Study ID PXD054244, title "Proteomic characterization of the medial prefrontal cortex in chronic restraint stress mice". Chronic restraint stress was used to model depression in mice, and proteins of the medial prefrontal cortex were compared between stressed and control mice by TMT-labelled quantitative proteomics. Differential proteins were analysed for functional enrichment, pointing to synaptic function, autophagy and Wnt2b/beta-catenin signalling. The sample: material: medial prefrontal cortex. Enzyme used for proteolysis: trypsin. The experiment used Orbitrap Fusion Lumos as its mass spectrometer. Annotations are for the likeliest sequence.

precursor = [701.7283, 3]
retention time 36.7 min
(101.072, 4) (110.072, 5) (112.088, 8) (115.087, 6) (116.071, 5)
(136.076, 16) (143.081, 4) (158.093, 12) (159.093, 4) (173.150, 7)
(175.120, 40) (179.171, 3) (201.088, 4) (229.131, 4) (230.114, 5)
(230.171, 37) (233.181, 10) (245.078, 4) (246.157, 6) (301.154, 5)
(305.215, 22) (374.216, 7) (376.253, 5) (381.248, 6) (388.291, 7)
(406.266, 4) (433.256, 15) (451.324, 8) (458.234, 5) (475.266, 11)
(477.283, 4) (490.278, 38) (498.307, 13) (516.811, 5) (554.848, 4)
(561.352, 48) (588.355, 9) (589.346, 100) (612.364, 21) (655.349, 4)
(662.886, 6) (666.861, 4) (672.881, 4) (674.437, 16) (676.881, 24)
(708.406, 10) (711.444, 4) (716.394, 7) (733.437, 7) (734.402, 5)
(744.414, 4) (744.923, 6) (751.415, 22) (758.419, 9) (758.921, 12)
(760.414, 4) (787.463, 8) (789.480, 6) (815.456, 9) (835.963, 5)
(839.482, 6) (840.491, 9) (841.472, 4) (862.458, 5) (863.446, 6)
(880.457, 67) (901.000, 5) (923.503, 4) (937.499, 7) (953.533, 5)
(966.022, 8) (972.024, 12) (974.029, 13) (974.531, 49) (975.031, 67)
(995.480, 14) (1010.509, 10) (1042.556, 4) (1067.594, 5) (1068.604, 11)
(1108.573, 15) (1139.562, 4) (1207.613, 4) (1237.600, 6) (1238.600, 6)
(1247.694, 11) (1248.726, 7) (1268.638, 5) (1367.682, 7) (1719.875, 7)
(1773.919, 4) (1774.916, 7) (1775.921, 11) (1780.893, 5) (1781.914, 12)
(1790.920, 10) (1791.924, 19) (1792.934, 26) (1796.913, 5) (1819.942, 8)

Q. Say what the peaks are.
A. 175.120 y(1) +R | 246.157 y(2) +A | 374.216 y(3) +Q | 475.266 y(4) +T | 588.355 y(5) +I | 751.415 y(6) +Y | 880.457 y(7) +E | 995.480 y(8) +D | 1108.573 y(9) +I | 1237.600 y(10) +E | 498.307 b(3)++ +(+304.21)-EK(+304.21)E | 554.848 b(4)++ +I | 612.364 b(5)++ +D | 676.881 b(6)++ +E | 758.419 b(7)++ +Y | 158.093 y(1)-NH3 | 229.131 y(2)-NH3 | 458.234 y(4)-NH3 | 862.458 y(7)-H2O | 406.266 a(1) | 301.154 TQA internal | 101.072 imm Q | 112.088 imm R-NH3 | 136.076 imm Y | 305.215 whole tag | 758.921 b(7)++ isotope | 1238.600 y(10) isotope

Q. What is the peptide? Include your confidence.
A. (+304.21)-EK(+304.21)EIDEYITQAR, 99%

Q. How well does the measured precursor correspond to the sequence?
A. Theoretical m/z = 701.7241, thus error = +6.0 ppm.

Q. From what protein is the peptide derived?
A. Receptor expression-enhancing protein 2 (Reep2, Q8VCD6), residues 100 to 111.

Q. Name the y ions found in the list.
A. y1, y2, y3, y4, y5, y6, y7, y8, y9 and y10.